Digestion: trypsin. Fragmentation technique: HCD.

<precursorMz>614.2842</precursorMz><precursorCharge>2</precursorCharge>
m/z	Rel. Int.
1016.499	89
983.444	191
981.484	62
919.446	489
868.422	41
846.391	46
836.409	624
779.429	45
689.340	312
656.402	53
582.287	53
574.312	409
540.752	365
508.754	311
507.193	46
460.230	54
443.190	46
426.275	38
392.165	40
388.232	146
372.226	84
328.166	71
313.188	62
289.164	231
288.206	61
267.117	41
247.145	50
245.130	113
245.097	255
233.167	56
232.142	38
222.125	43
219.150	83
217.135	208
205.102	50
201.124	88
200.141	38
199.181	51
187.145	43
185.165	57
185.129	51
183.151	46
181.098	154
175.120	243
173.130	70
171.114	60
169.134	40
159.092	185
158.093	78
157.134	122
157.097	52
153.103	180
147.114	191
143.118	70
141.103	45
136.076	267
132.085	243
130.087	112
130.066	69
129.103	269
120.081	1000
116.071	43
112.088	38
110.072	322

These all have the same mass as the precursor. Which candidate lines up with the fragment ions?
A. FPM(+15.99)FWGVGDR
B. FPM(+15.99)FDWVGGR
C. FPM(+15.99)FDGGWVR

B

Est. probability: 99%
Fragment assignments:
  120.081 F immonium
  836.409 y7
  919.446 y8-CH4SO
  574.312 y5
  540.752 y9++
  689.340 y6
  508.754 y9-CH4SO++
  129.103 internal VG-CO
  245.097 internal PM(+15.99)
  175.120 y1
  289.164 y3
  217.135 a2
  983.444 y8
  159.092 W immonium
  388.232 y4
  245.130 b2
  1016.499 y9-CH4SO
  158.093 y1-NH3
  328.166 b3-CH4SO
  582.287 p-CH4SO++
  157.097 internal VG
  507.193 internal PM(+15.99)FD
  392.165 b3
  232.142 y2
  112.088 R-NH3 immonium